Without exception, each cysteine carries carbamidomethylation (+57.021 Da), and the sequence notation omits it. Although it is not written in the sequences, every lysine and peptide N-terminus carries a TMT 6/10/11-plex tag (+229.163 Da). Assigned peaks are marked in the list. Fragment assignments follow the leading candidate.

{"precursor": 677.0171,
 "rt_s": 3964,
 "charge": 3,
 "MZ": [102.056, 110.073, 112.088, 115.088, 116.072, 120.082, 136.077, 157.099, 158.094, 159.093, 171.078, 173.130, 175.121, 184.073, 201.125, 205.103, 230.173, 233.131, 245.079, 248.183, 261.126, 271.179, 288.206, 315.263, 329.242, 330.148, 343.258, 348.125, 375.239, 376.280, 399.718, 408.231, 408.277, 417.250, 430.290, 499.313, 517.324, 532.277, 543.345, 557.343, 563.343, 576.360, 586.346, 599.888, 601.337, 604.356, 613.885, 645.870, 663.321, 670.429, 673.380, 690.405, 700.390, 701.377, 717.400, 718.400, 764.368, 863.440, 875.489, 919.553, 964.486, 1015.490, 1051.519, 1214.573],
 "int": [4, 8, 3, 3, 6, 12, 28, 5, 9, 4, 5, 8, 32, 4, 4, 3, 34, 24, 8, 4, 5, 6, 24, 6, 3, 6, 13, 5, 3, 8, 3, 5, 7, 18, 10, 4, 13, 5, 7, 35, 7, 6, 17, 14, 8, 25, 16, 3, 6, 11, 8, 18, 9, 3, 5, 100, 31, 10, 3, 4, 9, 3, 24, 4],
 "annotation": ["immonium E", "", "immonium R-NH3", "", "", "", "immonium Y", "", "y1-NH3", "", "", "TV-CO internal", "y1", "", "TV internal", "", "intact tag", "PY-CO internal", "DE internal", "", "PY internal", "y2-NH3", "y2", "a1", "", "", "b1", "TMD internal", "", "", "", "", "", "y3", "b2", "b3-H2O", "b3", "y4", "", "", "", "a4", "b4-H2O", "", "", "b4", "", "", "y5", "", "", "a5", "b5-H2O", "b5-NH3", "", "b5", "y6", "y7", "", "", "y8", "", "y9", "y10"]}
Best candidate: ISSSNPYSTVTMDELR
ID confidence: 99%
Other possibilities: none close
Molecular formula: C83[13C]4H142N21[15N]O31S
Precursor error: +12.7 ppm
From protein: Alpha-actinin-2 (Actn2, Q9JI91)
Residues: 593-608
Precursor neutral mass: 2028.029 Da

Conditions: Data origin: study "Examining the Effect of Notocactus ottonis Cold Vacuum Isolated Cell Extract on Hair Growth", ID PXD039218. Sample conditions: organism: Mus musculus; material: skin; treatment: vehicle (propylene glycol, ethanol, water); time: 1 week; fraction: 4. The peptides result from digestion with trypsin. The instrument in this experiment was Q Exactive; ions were fragmented by HCD.